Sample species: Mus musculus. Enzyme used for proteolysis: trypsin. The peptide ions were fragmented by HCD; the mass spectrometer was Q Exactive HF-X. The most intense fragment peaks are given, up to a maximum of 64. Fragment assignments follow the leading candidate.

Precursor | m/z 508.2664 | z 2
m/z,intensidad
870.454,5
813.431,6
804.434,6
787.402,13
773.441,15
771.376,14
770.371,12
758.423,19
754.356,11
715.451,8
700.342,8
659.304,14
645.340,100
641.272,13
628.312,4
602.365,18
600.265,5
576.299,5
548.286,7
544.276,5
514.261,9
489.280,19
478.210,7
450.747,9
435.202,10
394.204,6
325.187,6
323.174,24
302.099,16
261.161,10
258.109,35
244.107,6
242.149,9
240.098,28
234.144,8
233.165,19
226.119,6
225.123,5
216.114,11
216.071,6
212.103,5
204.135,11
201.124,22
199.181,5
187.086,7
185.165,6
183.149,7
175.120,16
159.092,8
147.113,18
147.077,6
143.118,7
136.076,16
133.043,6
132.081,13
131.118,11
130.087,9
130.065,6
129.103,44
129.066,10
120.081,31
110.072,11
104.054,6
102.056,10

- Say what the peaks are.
  175.120 = y1, 435.202 = y3, 548.286 = y4, 645.340 = y5, 323.174 = y5 2+, 758.423 = y6, 258.109 = b2, 628.312 = y5-NH3, 240.098 = b2-H2O, 102.056 = a1, 104.054 = imm M

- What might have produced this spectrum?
  EQIPLMER (confident)

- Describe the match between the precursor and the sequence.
  The m/z calculates to 508.2657, so the error is +1.4 ppm.

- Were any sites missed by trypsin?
  No, none.

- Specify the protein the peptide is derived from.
  Methylmalonic aciduria type A homolog, mitochondrial (Mmaa, Q8C7H1), residues 384 to 391.